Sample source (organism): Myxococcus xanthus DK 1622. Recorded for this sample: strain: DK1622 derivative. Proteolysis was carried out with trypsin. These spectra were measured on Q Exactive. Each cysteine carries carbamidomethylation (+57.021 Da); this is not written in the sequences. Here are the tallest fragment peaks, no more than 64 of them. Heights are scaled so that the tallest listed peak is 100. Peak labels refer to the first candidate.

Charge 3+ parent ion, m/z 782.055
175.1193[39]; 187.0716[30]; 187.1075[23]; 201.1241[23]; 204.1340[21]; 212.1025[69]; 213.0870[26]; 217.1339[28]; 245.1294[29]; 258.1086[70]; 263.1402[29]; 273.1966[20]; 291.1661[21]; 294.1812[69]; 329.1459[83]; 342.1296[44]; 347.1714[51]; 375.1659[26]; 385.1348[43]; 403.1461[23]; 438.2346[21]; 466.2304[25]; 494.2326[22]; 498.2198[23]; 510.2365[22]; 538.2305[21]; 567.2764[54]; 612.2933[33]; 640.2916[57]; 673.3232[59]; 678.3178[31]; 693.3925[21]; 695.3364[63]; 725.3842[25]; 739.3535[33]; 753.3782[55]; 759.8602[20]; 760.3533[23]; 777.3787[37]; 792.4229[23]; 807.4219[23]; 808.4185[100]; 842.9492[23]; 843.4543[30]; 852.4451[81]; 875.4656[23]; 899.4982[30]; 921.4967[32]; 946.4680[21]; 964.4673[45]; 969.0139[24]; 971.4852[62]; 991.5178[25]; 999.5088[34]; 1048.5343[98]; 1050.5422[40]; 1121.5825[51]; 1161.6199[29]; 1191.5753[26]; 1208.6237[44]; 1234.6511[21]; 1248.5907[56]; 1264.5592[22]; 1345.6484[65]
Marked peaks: 808.42 is y7; 852.45 is b8; 212.10 is internal PGG; 294.18 is y2; 1345.65 is y12; 695.34 is y6; 971.49 is y8; 673.32 is y12 2+; 640.29 is b6; 1248.59 is y11; 753.38 is b7; 567.28 is y5; 342.13 is internal PED; 999.51 is b9; 678.32 is y6-NH3; 1191.58 is y10; 375.17 is internal PGGY; 725.38 is a7; 466.23 is y4; 538.23 is internal PGGYY
ID: LPEDQGIVFPGGYYLQTGDFK
Match confidence: very strong
PTMs: none; Intensity explained: 42%; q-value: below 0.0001; Protein match: DNA repair protein (MXAN_3572, Q1D6G1); Protein positions: 314-334; Species: Myxococcus xanthus; Residues whose order the peaks leave open: L1-G6, G12-Y13, G18-D19, F20-K21